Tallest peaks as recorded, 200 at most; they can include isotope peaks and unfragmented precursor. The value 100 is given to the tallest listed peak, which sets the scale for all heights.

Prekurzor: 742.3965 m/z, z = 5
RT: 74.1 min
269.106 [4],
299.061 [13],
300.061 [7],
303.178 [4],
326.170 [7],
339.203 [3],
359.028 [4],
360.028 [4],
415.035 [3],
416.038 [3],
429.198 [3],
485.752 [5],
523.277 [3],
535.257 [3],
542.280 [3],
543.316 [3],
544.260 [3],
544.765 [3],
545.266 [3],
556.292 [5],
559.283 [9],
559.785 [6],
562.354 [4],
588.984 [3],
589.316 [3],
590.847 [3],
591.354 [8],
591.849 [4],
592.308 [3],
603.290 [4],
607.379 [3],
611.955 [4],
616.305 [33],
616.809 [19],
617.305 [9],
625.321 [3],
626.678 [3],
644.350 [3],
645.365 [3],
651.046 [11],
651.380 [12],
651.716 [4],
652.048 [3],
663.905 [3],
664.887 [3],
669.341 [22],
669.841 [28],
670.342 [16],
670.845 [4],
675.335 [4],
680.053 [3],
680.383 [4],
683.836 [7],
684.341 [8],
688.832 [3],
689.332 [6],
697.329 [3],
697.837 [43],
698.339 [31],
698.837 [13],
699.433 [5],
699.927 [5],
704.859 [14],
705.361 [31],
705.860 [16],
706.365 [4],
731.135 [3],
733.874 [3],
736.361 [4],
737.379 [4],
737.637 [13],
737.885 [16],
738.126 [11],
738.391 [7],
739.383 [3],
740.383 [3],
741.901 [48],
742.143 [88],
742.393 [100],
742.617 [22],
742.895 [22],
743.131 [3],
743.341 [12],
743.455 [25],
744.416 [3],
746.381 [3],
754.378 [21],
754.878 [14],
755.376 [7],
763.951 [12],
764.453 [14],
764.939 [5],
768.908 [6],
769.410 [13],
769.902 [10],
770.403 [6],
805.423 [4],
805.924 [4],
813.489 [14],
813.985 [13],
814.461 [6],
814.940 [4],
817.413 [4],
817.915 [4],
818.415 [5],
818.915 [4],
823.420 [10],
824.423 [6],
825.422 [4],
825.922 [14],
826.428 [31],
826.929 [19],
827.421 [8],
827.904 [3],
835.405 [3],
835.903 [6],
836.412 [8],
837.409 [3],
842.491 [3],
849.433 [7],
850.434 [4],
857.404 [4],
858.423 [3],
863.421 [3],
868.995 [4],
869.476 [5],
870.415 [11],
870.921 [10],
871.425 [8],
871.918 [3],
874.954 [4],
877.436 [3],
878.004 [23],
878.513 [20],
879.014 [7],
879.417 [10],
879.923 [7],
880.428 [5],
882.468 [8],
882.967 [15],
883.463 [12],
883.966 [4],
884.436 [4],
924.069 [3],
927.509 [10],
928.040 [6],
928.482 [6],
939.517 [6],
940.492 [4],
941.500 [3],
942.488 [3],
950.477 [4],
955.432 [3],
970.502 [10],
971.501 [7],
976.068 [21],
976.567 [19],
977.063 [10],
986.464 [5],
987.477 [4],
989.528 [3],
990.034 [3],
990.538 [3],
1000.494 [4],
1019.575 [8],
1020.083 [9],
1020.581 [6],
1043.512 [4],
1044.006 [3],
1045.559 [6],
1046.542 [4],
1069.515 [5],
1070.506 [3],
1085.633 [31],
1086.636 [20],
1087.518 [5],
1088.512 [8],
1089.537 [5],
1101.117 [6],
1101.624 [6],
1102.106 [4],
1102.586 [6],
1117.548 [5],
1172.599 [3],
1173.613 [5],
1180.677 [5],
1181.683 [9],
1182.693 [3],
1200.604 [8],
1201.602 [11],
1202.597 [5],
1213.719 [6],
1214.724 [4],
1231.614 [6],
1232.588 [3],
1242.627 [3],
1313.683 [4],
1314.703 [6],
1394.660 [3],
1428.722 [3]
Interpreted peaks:
562.354  y5
1085.633  y10
543.316  y10(2+)
1213.719  y11
607.379  y11(2+)
663.905  y12(2+)
699.433  y13(2+)
763.951  y14(2+)
813.489  y15(2+)
878.004  y16(2+)
976.068  y18(2+)
651.046  y18(3+)
1019.575  y19(2+)
680.053  y19(3+)
1101.117  y20(2+)
269.106  b2
823.420  b7
970.502  b8
485.752  b8(2+)
1117.548  b9
559.283  b9(2+)
1231.614  b10
616.305  b10(2+)
1394.660  b11
697.837  b11(2+)
754.378  b12(2+)
835.903  b13(2+)
879.417  b14(2+)
868.995  y16-18(2+)
869.476  y16-17(2+)
805.423  b7-18
688.832  b11-18(2+)
689.332  b11-17(2+)
870.415  b14-18(2+)
742.393  parent(5+)
326.170  internal PVE
429.198  internal EVEA
625.321  internal PVEVEA
559.785  b9(2+) M+1
616.809  b10(2+) M+1
617.305  b10(2+) M+2
651.380  y18(3+) M+1
651.716  y18(3+) M+2
652.048  y18(3+) M+3
680.383  y19(3+) M+1
698.339  b11(2+) M+1
698.837  b11(2+) M+2
754.878  b12(2+) M+1
755.376  b12(2+) M+2
764.453  y14(2+) M+1
813.985  y15(2+) M+1
824.423  b7 M+1
825.422  b7 M+2
870.921  b14-18(2+) M+1
871.425  b14-18(2+) M+2
878.513  y16(2+) M+1
879.014  y16(2+) M+2
879.923  b14(2+) M+1
880.428  b14(2+) M+2
971.501  b8 M+1
976.567  y18(2+) M+1
977.063  y18(2+) M+2
1020.083  y19(2+) M+1
1020.581  y19(2+) M+2
1086.636  y10 M+1
1101.624  y20(2+) M+1
1214.724  y11 M+1
Peptide call: MHTRSPIFFNYLYSPVEVEALKPNVNVSSLKK
Probability: 99%
Elemental formula: C171H267N43O47S; Mass error: -2.3 ppm; Matched intensity: 43%; Bond coverage: 17 of 31; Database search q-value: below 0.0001; Taxon: Mus musculus; Residues whose order the peaks leave open: M1-H2, T3-I7, P15-V16, P23-V27, S28-K32

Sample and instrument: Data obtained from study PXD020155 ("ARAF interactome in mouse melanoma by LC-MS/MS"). Sample species: Mus musculus. Sample conditions: strain: NRAS-mutated mouse melanoma cells; material: cultured melanoma cells; medium: HAM F-12 with 10% fetal bovine serum; extract: anti-ARAF immunoprecipitation, on-bead tryptic digest. Proteins were proteolysed with trypsin. Acquisition details: instrument Q Exactive HF-X, fragmentation HCD.